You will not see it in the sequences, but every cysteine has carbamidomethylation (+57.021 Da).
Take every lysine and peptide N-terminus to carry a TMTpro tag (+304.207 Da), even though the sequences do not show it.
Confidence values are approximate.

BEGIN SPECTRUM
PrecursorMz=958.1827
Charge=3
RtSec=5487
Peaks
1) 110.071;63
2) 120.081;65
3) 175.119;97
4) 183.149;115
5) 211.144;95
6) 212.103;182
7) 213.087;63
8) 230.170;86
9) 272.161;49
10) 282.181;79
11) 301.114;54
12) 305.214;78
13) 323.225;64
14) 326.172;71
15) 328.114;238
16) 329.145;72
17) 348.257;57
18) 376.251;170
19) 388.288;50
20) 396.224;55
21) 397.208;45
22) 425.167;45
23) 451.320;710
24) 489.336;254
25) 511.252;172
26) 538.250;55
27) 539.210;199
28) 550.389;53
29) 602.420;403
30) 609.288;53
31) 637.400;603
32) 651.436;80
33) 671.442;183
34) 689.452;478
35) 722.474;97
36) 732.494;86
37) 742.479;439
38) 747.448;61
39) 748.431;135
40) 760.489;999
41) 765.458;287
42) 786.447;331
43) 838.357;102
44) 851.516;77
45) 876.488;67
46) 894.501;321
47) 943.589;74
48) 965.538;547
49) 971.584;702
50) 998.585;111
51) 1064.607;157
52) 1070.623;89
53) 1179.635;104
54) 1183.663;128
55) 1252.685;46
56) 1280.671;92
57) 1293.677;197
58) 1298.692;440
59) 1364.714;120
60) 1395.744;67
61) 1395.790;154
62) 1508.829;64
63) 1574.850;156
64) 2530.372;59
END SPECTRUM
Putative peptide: ALLSAPNPDDPLANDVAEQWK
Posterior probability: 99%
Mods: only the fixed ones
Intensity explained: 86%
Backbone bonds with an ion: 18 of 20
Observed mass: 2871.526 Da
Ion assignments: 760.489 b5 | 451.320 y1 | 971.584 b7 | 637.400 y2 | 965.538 y5 | 689.452 b4 | 1298.692 b10 | 742.479 b5-H2O | 602.420 b3 | 894.501 y4 | 765.458 y3 | 489.336 b2 | 328.114 int PDD | 539.210 int PNPDD | 1293.677 y8 | 671.442 b4-H2O | 212.103 int PN | 511.252 int PLAND | 376.251 b1 | 1064.607 y6 | 1574.850 y11 | 748.431 y3-NH3 | 1183.663 b9 | 1364.714 y9 | 183.149 int PL-CO | 1179.635 y7 | 211.144 int PL | 1280.671 b10-H2O | 732.494 a5 | 282.181 int PLA | 305.214 cleaved tag | 943.589 a7 | 329.145 int NDV | 326.172 int DPL | 1395.744 b11 | 876.488 y4-H2O | 1508.829 b12 | 213.087 int PD | 747.448 y3-H2O | 348.257 a1 | 396.224 int PLAN | 538.250 int PDDPL | 301.114 int AND | 609.288 int PDDPLA | 272.161 int LSA | 425.167 int PDDP | 397.208 int DPLA

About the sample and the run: Taxonomy: Rattus norvegicus. The sample: material: hippocampus; time: young adult (8 weeks old at start); tmt mix: ethanol gavage and water gavage rats; fraction: 24. Digestion: trypsin. Spectra were acquired on Q Exactive HF.